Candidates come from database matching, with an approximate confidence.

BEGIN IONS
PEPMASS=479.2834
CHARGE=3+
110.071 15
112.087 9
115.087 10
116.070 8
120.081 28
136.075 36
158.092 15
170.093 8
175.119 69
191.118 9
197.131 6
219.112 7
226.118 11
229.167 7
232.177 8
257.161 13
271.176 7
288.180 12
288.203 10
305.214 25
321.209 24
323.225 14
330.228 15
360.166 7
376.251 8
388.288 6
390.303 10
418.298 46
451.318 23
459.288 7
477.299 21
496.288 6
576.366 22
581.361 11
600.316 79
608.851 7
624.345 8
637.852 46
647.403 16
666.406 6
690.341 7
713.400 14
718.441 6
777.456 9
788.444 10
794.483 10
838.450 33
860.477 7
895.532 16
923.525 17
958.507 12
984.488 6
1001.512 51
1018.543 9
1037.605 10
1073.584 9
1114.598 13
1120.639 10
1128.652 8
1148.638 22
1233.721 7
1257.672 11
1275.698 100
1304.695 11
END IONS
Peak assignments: y1 +R (175.119), y2 +L (288.203), y4++ +PQ (257.161), y8 (1018.543), b1 +(tmtpro)-L (418.298), b2 +Y (581.361), b4 +GR (794.483), b5 +E (923.525), b7 +PQ (1148.638), y1-NH3 (158.092), y2-NH3 (271.176), y4-NH3 (496.288), y5-H2O (624.345), y7-NH3 (838.450), y8-NH3 (1001.512), b4-NH3 (777.456), a1 (390.303), a5 (895.532), a7 (1120.639), imm(R-NH3) (112.087), imm(Y) (136.075), cleaved tag (305.214)
Possible sequences:
#1 (tmtpro)-LYGREPQLR (confidence 99%)
Mods: a TMTpro tag on the N-terminus
Chemical formula: C58[13C]7H107N17[15N]2O17
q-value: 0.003
Protein match: Protein AMBP (Ambp, Q07456)
Location: 149-157
Measured neutral mass: 1434.828 Da
Residues the ladder does not order: G3-R4, P6-Q7

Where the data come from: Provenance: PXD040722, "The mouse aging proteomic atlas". This one is from Mus musculus. Sample conditions: strain: C57BL/6J; genotype: wild type; mixed in run: ages 6, 15, 24 and 30 months. The protein sample was treated with trypsin for digestion. Source instrument: Orbitrap Fusion Lumos.